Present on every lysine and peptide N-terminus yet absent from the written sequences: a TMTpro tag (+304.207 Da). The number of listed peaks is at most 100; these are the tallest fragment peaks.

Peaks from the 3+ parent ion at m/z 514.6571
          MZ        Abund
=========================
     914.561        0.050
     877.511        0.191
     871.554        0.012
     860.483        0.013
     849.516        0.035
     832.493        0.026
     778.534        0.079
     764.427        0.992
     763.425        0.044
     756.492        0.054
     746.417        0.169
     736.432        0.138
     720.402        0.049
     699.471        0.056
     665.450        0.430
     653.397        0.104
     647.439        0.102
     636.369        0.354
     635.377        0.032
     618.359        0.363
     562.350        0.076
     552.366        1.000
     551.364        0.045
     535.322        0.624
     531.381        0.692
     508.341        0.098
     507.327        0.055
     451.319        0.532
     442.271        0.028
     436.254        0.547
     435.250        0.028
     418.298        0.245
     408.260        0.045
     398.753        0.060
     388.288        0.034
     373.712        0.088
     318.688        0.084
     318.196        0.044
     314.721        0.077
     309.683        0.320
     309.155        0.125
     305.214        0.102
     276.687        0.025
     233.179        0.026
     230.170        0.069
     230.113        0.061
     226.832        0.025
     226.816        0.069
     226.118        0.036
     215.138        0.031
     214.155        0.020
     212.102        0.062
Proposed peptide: MVTQILTK, 0.99
Molecular formula: C57[13C]14H126N12[15N]4O18S | Protein match: Protein translocase subunit SecA (secA, Q6MR29) | Location: 1-8 | Organism: Bdellovibrio bacteriovorus | Neutral mass: 1540.949 Da | Order not shown by the fragments: none
Peak labels:
212.102 → TQ-18 internal
215.138 → LT internal
230.113 → TQ internal
276.687 → y2^2
305.214 → tag ion
408.260 → a1
436.254 → b1
451.319 → y1
507.327 → a2
535.322 → b2
552.366 → y2
618.359 → b3-18
636.369 → b3
647.439 → y3-18
665.450 → y3
736.432 → a4
746.417 → b4-18
764.427 → b4
778.534 → y4
849.516 → a5
860.483 → b5-17
877.511 → b5

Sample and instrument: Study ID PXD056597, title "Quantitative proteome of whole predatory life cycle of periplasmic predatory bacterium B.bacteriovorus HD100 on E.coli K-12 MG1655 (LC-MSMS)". Organism: Bdellovibrio bacteriovorus HD100. Experimental condition: strain: HD100 and K-12 MG1655; material: cell pellet; genotype: wild type; medium: Ca/HEPES buffer. Protease: trypsin. Instrument of acquisition: Orbitrap Fusion Lumos.